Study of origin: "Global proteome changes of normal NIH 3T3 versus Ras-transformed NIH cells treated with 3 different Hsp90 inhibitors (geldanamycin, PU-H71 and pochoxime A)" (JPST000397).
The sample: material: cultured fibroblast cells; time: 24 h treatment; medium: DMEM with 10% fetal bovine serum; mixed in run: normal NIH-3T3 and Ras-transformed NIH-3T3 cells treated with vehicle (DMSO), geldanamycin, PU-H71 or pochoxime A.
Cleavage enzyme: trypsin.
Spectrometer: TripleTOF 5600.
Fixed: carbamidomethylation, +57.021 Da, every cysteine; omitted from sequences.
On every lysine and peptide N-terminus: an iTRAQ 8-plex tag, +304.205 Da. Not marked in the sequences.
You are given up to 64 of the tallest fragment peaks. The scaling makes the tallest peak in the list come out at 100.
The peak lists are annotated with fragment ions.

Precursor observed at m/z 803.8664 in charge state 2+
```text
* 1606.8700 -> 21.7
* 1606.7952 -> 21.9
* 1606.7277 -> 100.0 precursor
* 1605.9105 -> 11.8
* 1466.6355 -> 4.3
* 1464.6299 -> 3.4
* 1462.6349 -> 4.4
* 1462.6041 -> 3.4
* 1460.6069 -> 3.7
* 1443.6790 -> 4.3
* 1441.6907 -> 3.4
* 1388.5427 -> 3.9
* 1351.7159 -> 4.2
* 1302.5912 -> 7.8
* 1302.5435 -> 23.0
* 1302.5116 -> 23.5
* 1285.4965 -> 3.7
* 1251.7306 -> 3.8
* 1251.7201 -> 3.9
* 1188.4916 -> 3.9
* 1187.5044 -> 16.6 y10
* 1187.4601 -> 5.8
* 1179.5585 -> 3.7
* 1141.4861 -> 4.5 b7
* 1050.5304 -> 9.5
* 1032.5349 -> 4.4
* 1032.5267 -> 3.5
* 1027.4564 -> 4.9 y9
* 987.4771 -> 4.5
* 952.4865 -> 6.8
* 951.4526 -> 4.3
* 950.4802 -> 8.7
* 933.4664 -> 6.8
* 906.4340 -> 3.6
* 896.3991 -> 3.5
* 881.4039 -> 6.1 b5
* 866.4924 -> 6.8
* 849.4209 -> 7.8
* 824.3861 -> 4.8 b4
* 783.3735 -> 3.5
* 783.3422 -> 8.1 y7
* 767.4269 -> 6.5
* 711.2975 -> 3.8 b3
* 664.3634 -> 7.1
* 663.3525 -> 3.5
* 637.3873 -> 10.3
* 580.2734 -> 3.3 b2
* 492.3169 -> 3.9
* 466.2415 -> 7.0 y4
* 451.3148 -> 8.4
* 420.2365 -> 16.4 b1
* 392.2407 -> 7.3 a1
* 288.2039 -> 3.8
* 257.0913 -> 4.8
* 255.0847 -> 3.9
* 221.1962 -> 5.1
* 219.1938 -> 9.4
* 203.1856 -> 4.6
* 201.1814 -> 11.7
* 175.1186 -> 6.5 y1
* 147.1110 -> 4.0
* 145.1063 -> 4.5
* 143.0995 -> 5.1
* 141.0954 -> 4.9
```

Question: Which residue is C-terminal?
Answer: The residue is arginine (R).

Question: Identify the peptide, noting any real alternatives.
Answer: DCMLGMEFSGR (0.99)

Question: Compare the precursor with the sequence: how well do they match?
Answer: The deviation from the calculated m/z of 803.8701 is -4.6 ppm.

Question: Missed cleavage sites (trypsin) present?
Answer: None present.